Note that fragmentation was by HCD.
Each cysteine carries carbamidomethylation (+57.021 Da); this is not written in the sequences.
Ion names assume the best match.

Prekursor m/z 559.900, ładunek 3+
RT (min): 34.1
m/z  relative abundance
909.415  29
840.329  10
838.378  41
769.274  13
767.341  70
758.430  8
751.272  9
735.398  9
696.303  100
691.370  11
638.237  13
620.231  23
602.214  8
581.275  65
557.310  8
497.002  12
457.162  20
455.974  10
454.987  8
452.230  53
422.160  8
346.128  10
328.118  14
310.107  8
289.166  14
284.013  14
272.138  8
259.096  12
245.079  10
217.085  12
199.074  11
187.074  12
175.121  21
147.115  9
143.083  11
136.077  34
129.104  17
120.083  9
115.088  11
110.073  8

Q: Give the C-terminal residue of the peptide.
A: R, arginine.

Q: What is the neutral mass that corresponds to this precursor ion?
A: In daltons, 1676.678, from (m/z − 1.00728) × 3.

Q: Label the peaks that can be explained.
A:
| m/z | ion |
|---|---|
| 175.121 | y1 |
| 289.166 | y2 |
| 452.230 | y3 |
| 581.275 | y4 |
| 696.303 | y5 |
| 767.341 | y6 |
| 838.378 | y7 |
| 909.415 | y8 |
| 217.085 | b2 |
| 346.128 | b3 |
| 638.237 | b5 |
| 769.274 | b6 |
| 272.138 | y2-NH3 |
| 199.074 | b2-H2O |
| 328.118 | b3-H2O |
| 457.162 | b4-H2O |
| 620.231 | b5-H2O |
| 751.272 | b6-H2O |
| 115.088 | int. AA-CO |
| 143.083 | int. AA |
| 187.074 | int. AD |
| 245.079 | int. DE |
| 259.096 | int. EE |
| 422.160 | int. EEY |
| 136.077 | imm. Y |

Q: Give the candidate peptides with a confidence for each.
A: ESEEYMAAADEYNR
Probability: 0.99

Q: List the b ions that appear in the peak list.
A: b2, b3, b5 and b6.